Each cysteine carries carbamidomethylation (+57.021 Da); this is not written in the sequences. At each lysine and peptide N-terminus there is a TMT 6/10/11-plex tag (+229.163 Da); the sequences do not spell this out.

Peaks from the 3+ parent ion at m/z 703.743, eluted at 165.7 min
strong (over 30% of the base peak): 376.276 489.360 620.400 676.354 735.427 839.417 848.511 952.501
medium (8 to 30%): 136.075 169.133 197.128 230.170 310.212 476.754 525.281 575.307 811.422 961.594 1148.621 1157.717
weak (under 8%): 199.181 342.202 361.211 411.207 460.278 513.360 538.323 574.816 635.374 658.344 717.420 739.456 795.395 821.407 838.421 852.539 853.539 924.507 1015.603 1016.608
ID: MVDTYLPVILDMIK
Match confidence: near certain
PTMs: only the fixed ones; Calculated mass: 2108.2031 Da; Bond coverage: 12 of 13; Taxon: Felis catus; Precursor neutral mass: 2108.207 Da; Peptide ends: one end was not made by the enzyme; Order not fixed by the main ion series: P7-V8
Interpreted peaks: 136.075 (imm(Y)), 169.133 (int PV-CO), 197.128 (int PV), 230.170 (cleaved tag), 310.212 (int LPV), 342.202 (int ILD), 361.211 (b1), 376.276 (y1), 460.278 (b2), 489.360 (y2), 538.323 (int PVILD), 575.307 (b3), 620.400 (y3), 658.344 (b4-H2O), 676.354 (b4), 717.420 (y4-H2O), 735.427 (y4), 811.422 (a5), 821.407 (b5-H2O), 839.417 (b5), 848.511 (y5), 924.507 (a6), 952.501 (b6), 961.594 (y6), 1148.621 (b8), 1157.717 (y8)

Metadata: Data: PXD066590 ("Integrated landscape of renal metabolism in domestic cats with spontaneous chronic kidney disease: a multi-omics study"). Material from Felis catus was analysed. Experimental condition: material: kidney medulla. Digested with trypsin. Instrument | Orbitrap Fusion Lumos.